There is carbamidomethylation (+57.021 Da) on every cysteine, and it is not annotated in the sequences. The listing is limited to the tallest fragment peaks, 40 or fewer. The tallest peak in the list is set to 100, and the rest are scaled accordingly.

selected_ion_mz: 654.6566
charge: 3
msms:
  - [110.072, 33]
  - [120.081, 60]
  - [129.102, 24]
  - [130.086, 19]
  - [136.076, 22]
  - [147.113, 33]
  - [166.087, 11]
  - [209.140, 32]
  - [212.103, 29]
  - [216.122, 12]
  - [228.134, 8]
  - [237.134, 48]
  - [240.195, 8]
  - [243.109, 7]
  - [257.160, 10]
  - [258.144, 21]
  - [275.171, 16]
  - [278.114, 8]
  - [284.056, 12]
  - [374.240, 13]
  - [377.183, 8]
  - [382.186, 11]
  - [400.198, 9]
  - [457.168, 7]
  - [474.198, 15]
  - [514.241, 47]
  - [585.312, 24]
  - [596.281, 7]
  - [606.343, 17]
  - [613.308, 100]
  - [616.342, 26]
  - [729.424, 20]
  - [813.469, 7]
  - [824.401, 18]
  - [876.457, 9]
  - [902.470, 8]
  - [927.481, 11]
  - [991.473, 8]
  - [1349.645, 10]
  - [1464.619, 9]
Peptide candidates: {"HVYNVPNFDM(ox)INQVQK": "99%"}
Chemical formula: C87H132N24O26S; Calculated monoisotopic mass: 1960.9465 Da; Matched intensity: 86%; Bonds covered: 11 of 15; Source protein: Collagen alpha-1(XII) chain (col12a1a, A0AB32TBL0); Residues: 290-305; Measured neutral mass: 1960.948 Da
Assignments: 147.113 = y1, 275.171 = y2, 374.240 = y3, 616.342 = y5, 729.424 = y6, 876.457 = y7, 1349.645 = y11, 237.134 = b2, 400.198 = b3, 514.241 = b4, 613.308 = b5, 824.401 = b7, 129.102 = y1-H2O, 130.086 = y1-NH3, 257.160 = y2-H2O, 258.144 = y2-NH3, 382.186 = b3-H2O, 596.281 = b5-NH3, 209.140 = a2, 585.312 = a5, 212.103 = int PN, 228.134 = int IN, 243.109 = int NQ, 278.114 = int YN, 377.183 = int VYN, 474.198 = int PNFD, 110.072 = immonium H, 120.081 = immonium F, 136.076 = immonium Y

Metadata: This sample is of Danio rerio origin. Enzyme: trypsin. Note that the instrument was Q Exactive. The peak lists were processed by MaxQuant, which moves fragments of known charge to their 1+ m/z.